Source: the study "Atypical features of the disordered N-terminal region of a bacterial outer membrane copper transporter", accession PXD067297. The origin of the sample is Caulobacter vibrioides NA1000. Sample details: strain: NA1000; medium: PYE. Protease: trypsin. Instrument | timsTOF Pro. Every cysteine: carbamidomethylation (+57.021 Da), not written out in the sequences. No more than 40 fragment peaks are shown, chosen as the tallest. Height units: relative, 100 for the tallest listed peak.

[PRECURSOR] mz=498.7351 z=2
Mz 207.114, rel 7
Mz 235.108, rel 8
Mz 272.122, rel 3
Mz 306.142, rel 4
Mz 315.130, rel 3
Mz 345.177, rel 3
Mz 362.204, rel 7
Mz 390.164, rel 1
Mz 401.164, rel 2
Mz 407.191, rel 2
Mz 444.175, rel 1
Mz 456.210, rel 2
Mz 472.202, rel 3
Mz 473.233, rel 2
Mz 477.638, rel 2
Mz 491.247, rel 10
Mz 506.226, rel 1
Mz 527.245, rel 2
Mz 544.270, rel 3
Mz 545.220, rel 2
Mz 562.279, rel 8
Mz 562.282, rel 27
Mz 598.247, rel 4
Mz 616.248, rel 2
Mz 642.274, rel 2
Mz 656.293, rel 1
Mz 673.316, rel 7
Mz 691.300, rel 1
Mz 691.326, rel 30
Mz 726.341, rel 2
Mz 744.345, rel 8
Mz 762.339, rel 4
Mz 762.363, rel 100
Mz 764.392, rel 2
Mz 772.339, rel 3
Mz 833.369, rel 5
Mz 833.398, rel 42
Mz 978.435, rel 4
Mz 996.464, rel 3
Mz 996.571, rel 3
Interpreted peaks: 362.204 [y3 +NTK], 491.247 [y4 +E], 562.282 [y5 +A], 691.326 [y6 +E], 762.363 [y7 +A], 833.398 [y8 +A], 235.108 [b2 +YA], 306.142 [b3 +A], 506.226 [b5 +EA], 345.177 [y3-NH3], 473.233 [y4-H2O], 544.270 [y5-H2O], 673.316 [y6-H2O], 744.345 [y7-H2O], 207.114 [a2], 996.464 [p], 272.122 [int AAE], 315.130 [int AEN], 401.164 [int AEAE], 444.175 [int EAEN]
Putative peptide: YAAEAENTK (confident)
Modifications: none
Intensity explained: 83%
Bonds covered: 6 of 8
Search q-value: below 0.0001
Protein match: Protein GrpE (grpE, B8GXP4)
Protein's organism: Caulobacter vibrioides
Measured neutral mass: 995.456 Da
Order not shown by the fragments: N7-K9